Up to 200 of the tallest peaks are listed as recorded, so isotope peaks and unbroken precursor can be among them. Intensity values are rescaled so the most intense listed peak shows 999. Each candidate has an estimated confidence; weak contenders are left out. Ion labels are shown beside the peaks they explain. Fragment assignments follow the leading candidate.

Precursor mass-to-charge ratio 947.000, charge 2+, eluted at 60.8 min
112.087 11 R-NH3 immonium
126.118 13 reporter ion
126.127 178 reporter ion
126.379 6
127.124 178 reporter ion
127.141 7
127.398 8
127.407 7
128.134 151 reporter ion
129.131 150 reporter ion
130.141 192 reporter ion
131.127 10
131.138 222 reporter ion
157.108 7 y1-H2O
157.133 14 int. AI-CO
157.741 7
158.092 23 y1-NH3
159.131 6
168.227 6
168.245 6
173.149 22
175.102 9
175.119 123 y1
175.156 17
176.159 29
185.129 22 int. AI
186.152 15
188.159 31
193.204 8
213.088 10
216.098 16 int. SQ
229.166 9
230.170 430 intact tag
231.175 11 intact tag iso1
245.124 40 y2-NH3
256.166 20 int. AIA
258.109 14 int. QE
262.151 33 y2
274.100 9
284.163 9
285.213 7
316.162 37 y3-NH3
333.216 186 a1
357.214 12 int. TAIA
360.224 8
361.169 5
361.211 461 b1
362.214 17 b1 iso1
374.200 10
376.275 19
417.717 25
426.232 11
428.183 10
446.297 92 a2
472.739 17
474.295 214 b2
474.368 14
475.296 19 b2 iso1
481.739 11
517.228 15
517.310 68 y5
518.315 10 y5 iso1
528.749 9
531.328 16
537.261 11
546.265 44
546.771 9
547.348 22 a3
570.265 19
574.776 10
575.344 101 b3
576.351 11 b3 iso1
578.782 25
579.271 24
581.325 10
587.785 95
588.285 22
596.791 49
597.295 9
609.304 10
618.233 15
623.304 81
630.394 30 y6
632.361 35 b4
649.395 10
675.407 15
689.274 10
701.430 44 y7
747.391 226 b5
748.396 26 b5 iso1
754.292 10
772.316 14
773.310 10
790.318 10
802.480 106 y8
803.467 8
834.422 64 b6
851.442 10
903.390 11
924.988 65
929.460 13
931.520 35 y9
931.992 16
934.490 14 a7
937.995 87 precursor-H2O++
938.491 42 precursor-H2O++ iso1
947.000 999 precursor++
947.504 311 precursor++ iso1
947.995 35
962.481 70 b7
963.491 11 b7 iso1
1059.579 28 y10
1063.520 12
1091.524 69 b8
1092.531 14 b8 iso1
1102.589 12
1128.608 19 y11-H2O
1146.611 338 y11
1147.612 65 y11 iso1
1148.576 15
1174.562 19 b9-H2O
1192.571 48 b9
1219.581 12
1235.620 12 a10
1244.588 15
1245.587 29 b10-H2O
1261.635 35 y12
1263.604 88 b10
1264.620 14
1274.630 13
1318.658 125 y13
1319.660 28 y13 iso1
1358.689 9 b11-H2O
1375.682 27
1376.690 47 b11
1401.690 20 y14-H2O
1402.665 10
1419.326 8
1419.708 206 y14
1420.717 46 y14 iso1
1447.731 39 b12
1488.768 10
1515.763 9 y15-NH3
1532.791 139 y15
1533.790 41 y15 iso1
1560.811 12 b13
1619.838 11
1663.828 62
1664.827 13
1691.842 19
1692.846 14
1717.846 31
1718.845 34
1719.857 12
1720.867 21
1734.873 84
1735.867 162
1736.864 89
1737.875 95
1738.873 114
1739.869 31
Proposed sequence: [TMT6plex]-MITGDSQETAIAIASR, probability 0.99
Modifications: a TMT 6/10/11-plex tag on the N-terminus; Monoisotopic mass: 1891.9876 Da; Matched intensity: 77%; Bond coverage: 15 of 15; Protein's organism: Mus musculus; Residues whose order the peaks leave open: none

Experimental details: Species listed for the study: Homo sapiens and Mus musculus. The sample: method: TMT isobaric labelling, high pH reversed-phase fractionation, nanoLC-MS/MS DDA; fraction: fraction 10. The proteins had been digested by trypsin. Fragmented using HCD.